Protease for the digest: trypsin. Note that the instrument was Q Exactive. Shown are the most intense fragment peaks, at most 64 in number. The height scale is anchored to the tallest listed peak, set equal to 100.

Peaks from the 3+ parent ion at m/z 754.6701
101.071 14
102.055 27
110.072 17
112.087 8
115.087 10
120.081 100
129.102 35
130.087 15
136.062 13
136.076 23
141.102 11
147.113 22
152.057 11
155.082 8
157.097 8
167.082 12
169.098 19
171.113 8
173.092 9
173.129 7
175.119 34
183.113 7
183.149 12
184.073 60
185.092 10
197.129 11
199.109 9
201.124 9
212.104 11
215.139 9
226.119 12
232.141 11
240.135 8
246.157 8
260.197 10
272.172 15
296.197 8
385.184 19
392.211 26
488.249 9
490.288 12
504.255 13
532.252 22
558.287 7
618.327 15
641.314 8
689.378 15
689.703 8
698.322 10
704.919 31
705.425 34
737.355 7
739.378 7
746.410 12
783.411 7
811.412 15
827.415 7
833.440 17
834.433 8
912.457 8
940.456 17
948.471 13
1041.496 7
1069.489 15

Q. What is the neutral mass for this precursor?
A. 2260.988 Da, the result of (m/z minus 1.00728) times 3.

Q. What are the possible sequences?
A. [+42.0106]-ADRFPS[+79.9663]LEEFDSGAQTEIK
Confidence: secure

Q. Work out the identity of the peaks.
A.
101.071 immonium Q
102.055 immonium E
112.087 immonium R-NH3
120.081 immonium F
129.102 y(1)-H2O
130.087 y(1)-NH3
147.113 y(1)
260.197 y(2)
385.184 b(3)
490.288 y(4)
504.255 a(4)
532.252 b(4)
689.378 y(6)
698.322 b(6)-H3PO4
746.410 y(7)
811.412 b(7)-H3PO4
833.440 y(8)
940.456 b(8)-H3PO4
948.471 y(9)
1069.489 b(9)-H3PO4

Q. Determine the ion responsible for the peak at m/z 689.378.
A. That peak, m/z 689.378, is y(6): the last 6 residues (AQTEIK), charge 1+.

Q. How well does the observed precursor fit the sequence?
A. The error is -0.2 ppm relative to the theoretical m/z of 754.6703.